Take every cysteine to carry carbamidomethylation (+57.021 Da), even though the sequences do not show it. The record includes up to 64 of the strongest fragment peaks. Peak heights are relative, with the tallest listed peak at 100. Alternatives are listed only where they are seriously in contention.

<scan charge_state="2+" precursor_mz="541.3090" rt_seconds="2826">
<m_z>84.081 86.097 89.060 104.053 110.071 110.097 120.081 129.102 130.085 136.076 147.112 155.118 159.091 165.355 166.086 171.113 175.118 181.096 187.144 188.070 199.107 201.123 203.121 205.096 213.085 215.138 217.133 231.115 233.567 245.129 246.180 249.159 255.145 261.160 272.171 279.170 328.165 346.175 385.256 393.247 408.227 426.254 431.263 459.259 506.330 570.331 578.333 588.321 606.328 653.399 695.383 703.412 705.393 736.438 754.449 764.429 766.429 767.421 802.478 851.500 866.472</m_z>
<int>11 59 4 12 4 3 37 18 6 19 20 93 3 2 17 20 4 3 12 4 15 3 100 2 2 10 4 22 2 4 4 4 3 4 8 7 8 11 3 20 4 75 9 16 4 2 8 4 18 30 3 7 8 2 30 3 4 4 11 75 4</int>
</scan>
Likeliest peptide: VMPTFIFVK (99%)
Precursor error: -0.7 ppm
Backbone bonds with an ion: 7 of 8
Measured neutral mass: 1080.603 Da
Peptide ends: one end was not made by the enzyme
Annotation:
84.081: Imm-K-NH3
86.097: Imm-L/I
104.053: Imm-M
120.081: Imm-F
129.102: y1-H2O
130.085: y1-NH3
147.112: y1
171.113: int PT-CO
181.096: int PT-H2O
199.107: int PT
203.121: a2
231.115: b2
246.180: y2
261.160: int FI
328.165: b3
346.175: int PTF
393.247: y3
408.227: int FIF
426.254: y7(2+)
459.259: int PTFI
506.330: y4
606.328: int PTFIF
653.399: y5
705.393: int PTFIFV
736.438: y6-H2O
754.449: y6
851.500: y7

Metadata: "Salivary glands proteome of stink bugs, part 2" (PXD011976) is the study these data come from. Derived from Nezara viridula. Sample conditions: material: salivary glands; sex and stage: mature female; extract: soluble protein extract, trypsin digest. Digestion: trypsin. Spectra from Q Exactive Plus.